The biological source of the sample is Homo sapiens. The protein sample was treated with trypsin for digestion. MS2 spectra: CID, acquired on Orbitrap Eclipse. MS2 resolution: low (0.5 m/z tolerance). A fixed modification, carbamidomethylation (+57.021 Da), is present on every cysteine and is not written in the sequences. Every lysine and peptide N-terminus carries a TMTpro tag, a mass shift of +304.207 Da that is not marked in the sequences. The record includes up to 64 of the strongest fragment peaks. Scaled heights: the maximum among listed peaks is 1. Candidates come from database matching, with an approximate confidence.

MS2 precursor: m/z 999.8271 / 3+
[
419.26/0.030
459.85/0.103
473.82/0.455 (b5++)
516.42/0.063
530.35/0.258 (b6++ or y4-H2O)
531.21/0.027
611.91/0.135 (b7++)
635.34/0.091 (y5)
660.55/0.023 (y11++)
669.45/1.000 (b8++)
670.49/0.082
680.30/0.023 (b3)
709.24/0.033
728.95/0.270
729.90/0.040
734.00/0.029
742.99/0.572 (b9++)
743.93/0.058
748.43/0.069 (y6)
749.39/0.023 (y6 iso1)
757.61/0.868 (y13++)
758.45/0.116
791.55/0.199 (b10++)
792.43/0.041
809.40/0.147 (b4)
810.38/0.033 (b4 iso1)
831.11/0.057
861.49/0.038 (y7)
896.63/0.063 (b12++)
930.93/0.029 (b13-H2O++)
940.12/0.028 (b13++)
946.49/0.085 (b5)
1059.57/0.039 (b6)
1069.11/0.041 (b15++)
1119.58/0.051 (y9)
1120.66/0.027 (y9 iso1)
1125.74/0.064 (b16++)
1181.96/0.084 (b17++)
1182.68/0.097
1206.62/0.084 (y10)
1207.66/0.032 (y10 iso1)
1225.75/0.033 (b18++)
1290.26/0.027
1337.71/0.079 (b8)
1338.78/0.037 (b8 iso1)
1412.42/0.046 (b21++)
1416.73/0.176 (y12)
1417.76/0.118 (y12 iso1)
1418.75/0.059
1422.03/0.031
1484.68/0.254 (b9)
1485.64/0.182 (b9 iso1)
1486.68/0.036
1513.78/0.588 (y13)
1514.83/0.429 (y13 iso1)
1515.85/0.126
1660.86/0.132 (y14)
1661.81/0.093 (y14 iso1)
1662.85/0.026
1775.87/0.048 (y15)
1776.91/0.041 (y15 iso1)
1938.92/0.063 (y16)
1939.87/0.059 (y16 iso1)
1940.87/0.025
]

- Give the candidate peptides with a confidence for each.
  NTCEHIYDFPPLSEELISEMIR (prob. 99%)

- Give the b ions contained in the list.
  b3, b4, b5, b6, b7, b8, b9, b10, b12, b13, b15, b16, b17, b18 and b21.

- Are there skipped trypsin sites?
  No missed cleavages.